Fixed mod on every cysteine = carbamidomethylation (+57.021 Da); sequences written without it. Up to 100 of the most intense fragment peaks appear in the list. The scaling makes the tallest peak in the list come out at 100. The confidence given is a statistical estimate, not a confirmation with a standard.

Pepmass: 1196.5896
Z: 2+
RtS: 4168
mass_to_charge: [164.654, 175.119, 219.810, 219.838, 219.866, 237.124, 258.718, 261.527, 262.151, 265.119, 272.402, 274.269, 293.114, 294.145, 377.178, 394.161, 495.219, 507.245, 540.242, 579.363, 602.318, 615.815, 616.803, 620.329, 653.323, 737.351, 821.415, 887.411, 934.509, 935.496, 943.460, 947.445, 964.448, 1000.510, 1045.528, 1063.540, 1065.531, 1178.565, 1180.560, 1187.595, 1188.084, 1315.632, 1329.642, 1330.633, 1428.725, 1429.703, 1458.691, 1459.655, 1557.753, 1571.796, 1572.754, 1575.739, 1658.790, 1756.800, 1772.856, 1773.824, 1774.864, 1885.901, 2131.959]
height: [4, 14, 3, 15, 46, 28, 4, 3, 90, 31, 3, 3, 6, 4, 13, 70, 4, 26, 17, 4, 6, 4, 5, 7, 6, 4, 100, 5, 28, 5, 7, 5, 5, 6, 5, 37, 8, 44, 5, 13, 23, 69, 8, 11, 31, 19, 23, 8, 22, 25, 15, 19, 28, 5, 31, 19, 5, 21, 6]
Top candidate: TYEILNTELHDELPALYDSR (0.99)
Mods: none
Explained intensity: 76%
Bonds covered: 17 of 19
Organism: Drosophila melanogaster
Precursor neutral mass: 2391.165 Da
Fragment assignments: [(175.119, "y1"), (237.124, "a2"), (262.151, "y2"), (265.119, "b2"), (293.114, "YE internal"), (377.178, "y3"), (394.161, "b3"), (495.219, "ELHD internal"), (507.245, "b4"), (540.242, "y4"), (602.318, "b5-H2O"), (620.329, "b5"), (653.323, "y5"), (821.415, "y7"), (934.509, "y8"), (943.460, "y16^2"), (947.445, "b8-NH3"), (964.448, "b8"), (1045.528, "y9-H2O"), (1063.540, "y9"), (1178.565, "y10"), (1187.595, "precursor-H2O^2"), (1188.084, "precursor-NH3^2"), (1315.632, "y11"), (1329.642, "b11"), (1428.725, "y12"), (1458.691, "b12"), (1557.753, "y13"), (1658.790, "y14"), (1772.856, "y15"), (1885.901, "y16")]

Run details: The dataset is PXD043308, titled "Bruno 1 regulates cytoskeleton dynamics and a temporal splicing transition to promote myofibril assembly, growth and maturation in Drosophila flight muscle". organism=Drosophila melanogaster. Recorded for this sample: material: flight muscle. For digestion, trypsin was used. These are HCD spectra acquired on Q Exactive HF.